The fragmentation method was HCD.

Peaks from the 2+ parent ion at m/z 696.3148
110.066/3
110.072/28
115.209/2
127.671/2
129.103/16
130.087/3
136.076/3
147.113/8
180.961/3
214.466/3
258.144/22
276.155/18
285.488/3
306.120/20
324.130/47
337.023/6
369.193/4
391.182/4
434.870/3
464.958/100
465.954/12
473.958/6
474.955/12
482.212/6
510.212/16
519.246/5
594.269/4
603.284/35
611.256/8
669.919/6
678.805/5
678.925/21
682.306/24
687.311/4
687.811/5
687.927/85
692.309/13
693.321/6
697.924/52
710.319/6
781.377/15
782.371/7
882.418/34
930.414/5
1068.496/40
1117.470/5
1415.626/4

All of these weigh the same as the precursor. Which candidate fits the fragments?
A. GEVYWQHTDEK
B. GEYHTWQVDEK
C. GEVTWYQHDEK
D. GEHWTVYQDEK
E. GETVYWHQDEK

Option D: GEHWTVYQDEK.

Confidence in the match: 99%
Annotated peaks: [(110.07, "immonium H"), (129.10, "y1-H2O"), (130.09, "y1-NH3"), (136.08, "immonium Y"), (147.11, "y1"), (258.14, "y2-H2O"), (276.16, "y2"), (306.12, "b3-H2O"), (324.13, "b3"), (391.18, "y3"), (482.21, "a4"), (510.21, "b4"), (519.25, "y4"), (594.27, "y9-H2O^2"), (603.28, "y9^2"), (611.26, "b5"), (682.31, "y5"), (687.31, "parent-H2O^2"), (687.81, "parent-NH3^2"), (692.31, "b6-H2O"), (710.32, "b6"), (781.38, "y6"), (882.42, "y7"), (1068.50, "y8")]